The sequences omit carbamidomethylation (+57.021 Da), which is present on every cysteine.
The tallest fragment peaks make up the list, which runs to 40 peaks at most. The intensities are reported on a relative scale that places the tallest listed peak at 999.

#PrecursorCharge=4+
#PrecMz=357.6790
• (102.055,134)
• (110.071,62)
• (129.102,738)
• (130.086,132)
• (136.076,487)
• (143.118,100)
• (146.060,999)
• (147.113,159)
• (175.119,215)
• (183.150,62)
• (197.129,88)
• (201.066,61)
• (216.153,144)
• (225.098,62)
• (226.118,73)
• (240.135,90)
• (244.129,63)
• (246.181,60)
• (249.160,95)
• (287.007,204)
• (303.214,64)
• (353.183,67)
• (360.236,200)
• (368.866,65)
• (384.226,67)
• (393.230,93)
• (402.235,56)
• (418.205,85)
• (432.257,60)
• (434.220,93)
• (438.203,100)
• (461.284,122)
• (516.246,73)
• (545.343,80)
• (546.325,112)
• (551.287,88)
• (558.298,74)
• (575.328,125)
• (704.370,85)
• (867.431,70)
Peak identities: 136.08 [Imm-Y] | 175.12 [y1] | 102.06 [Imm-E] | 545.34 [y4] | 226.12 [b2-H2O] | 303.21 [y2] | 244.13 [b2] | 432.26 [y3]
Peptide: KDGPIEY(ph)IEKR
Match confidence: 99%
Not ruled out: none found
Chemical formula: C60H99N16O22P | Cleavages seen: 5 of 10 | Precursor neutral mass: 1426.687 Da | Order not shown by the fragments: K1-D2, G3-Y7

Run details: Sample organism: Borreliella burgdorferi. Experimental condition: run type: fraction series; strain: B31-5A4; extract: total proteome, high pH reversed-phase fractionation; fraction: fraction 3.